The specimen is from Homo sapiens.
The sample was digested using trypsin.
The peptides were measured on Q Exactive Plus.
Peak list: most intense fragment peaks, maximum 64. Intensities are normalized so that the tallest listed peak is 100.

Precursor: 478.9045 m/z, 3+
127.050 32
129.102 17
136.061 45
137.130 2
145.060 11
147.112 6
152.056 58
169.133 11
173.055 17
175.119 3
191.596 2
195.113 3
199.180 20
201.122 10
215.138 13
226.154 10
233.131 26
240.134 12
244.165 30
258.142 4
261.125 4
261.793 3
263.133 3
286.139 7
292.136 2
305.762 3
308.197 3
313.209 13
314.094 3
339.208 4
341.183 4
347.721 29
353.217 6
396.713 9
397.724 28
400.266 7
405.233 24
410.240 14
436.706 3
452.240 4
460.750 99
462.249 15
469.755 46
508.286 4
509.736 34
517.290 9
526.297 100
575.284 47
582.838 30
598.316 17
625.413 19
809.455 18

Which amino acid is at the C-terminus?
Lysine (K).

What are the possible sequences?
- GDLLEDS[Phospho]PKRPK, probability 99%

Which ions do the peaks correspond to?
y1-H2O at 129.102, a2 at 145.060, y1 at 147.112, b2 at 173.055, y2-H2O at 226.154, y2 at 244.165, a3 at 258.142, b3 at 286.139, y5^2 at 313.209, y6-H3PO4^2 at 347.721, y6^2 at 396.713, y3 at 400.266, y7-H3PO4^2 at 405.233, y8-H3PO4^2 at 469.755, y8-H2O^2 at 509.736, y9-H3PO4^2 at 526.297, y9^2 at 575.284, y10-H3PO4^2 at 582.838, y5 at 625.413, y7-H3PO4 at 809.455

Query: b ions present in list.
b2 and b3.

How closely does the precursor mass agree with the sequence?
We calculate m/z 478.9045, so the error is +0.1 ppm.